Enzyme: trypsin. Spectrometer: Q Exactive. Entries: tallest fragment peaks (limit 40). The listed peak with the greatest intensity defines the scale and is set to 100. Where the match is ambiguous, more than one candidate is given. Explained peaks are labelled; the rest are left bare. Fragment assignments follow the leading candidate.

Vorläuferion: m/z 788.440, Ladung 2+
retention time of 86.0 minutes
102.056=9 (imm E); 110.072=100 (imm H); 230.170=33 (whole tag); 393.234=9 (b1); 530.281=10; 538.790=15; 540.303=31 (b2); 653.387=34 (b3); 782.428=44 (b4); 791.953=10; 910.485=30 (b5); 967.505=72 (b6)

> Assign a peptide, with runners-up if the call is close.
(tmt)-YFIEQGHNILL
Confidence: 99%